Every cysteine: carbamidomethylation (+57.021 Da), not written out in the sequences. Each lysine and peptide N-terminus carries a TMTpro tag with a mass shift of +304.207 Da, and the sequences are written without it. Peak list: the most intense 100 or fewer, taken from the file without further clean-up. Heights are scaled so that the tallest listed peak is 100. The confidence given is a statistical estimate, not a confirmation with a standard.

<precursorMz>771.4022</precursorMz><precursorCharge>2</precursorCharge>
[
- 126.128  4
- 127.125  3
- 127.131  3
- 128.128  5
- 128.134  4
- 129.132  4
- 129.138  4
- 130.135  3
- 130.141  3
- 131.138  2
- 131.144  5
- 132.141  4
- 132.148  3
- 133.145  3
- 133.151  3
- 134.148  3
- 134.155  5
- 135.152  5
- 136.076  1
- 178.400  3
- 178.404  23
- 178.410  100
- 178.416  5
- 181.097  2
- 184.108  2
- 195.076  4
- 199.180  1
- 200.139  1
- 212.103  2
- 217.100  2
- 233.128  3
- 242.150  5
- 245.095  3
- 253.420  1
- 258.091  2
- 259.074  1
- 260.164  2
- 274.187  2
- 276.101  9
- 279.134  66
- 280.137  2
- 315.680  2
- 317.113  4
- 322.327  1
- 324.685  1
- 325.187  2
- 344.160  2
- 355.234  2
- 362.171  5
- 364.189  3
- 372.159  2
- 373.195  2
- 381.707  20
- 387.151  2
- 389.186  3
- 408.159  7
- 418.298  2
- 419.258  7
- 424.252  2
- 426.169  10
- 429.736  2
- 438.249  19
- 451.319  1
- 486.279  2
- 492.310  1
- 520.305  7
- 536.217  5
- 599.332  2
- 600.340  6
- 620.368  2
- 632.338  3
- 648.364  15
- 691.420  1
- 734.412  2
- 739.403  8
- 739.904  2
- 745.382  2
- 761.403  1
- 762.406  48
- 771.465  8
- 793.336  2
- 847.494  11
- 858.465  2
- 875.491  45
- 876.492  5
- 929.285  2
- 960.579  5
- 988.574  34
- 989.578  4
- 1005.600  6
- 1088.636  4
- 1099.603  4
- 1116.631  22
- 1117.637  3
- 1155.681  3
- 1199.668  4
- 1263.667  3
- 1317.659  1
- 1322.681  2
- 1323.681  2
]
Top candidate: NTQNLLQM[+15.9949]PY 0.99
Mods: oxidation on M8
Chemical formula: C61[13C]7H109N15[15N]2O21S
Calculated monoisotopic mass: 1540.7880 Da
Error: +1.2 ppm
Bonds covered: 8 of 9
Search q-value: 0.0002
Neutral mass: 1540.790 Da
Peptide ends: one end was not made by the enzyme
Peak identities: 126.128 = reporter; 127.125 = reporter; 127.131 = reporter; 128.128 = reporter; 128.134 = reporter; 129.132 = reporter; 129.138 = reporter; 130.135 = reporter; 130.141 = reporter; 131.138 = reporter; 131.144 = reporter; 132.141 = reporter; 132.148 = reporter; 133.145 = reporter; 133.151 = reporter; 134.148 = reporter; 134.155 = reporter; 135.152 = reporter; 136.076 = imm(Y); 217.100 = internal-M[+15.9949]P-CO; 242.150 = internal-LQ; 245.095 = internal-M[+15.9949]P; 276.101 = internal-QM[+15.9949]; 279.134 = y2; 280.137 = y2 isotope; 355.234 = internal-LLQ; 362.171 = y3-CH4SO; 389.186 = internal-LQM[+15.9949]; 408.159 = y3-H2O; 419.258 = b1; 426.169 = y3; 492.310 = a2; 520.305 = b2; 536.217 = y4-H2O; 620.368 = a3; 648.364 = b3; 734.412 = a4; 739.403 = precursor-CH4SO^2+; 739.904 = precursor-CH4SO^2+ isotope; 745.382 = b4-NH3; 762.406 = b4; 847.494 = a5; 858.465 = b5-NH3; 875.491 = b5; 876.492 = b5 isotope; 960.579 = a6; 988.574 = b6; 989.578 = b6 isotope; 1088.636 = a7; 1099.603 = b7-NH3; 1116.631 = b7; 1117.637 = b7 isotope; 1199.668 = b8-CH4SO; 1263.667 = b8

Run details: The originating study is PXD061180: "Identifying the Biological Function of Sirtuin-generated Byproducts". This one is from Homo sapiens. The sample: strain: HCT116; material: cell lysate; extract: soluble fraction after 48-58 °C heat gradient; multiplexed treatments: water control, O-acetyl-ADP-ribose, ADP-ribose, nicotinamide, NAD, AMP (1 mM each). Cleaved with trypsin. Measured on Orbitrap Fusion Lumos (HCD).